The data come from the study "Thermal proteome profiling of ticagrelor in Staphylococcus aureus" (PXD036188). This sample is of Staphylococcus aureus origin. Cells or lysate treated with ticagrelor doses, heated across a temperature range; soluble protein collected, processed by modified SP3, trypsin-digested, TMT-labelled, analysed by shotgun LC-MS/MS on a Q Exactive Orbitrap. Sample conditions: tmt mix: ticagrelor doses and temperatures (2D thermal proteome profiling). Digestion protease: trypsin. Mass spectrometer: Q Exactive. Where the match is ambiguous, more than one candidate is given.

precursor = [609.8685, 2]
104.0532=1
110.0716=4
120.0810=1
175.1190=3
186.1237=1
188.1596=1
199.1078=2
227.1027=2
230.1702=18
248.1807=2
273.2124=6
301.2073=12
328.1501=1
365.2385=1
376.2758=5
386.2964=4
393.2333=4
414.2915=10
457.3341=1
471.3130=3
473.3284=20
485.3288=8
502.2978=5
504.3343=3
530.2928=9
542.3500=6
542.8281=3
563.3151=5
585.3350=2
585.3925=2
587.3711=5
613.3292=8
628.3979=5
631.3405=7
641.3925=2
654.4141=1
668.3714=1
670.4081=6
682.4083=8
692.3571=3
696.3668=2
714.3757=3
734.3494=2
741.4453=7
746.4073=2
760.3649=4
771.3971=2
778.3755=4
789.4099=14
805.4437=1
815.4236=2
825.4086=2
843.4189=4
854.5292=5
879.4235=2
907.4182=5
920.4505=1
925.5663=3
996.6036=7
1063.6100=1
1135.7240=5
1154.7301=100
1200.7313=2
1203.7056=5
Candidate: [TMT6plex]-ALAM[Oxidation]NPK[TMT6plex], 0.99
PTMs: a TMT 6/10/11-plex tag on the N-terminus, oxidation on M4 and a TMT 6/10/11-plex tag on K7
Molecular formula: C48[13C]8H97N11[15N]2O14S
Intensity explained: 32%
Backbone bonds with an ion: 6 of 6
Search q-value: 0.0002
Neutral mass: 1217.722 Da
Matched peaks:
| m/z | ion |
|---|---|
| 376.2758 | y1 +K[TMT6plex] |
| 473.3284 | y2 +P |
| 587.3711 | y3 +N |
| 805.4437 | y5 +AM[Oxidation] |
| 301.2073 | b1 +[TMT6plex]-A |
| 414.2915 | b2 +L |
| 485.3288 | b3 +A |
| 746.4073 | b5 +M[Oxidation]N |
| 670.4081 | y4-CH4SO |
| 741.4453 | y5-CH4SO |
| 854.5292 | y6-CH4SO |
| 682.4083 | b5-CH4SO |
| 273.2124 | a1 |
| 386.2964 | a2 |
| 457.3341 | a3 |
| 104.0532 | imm M |
| 230.1702 | intact tag |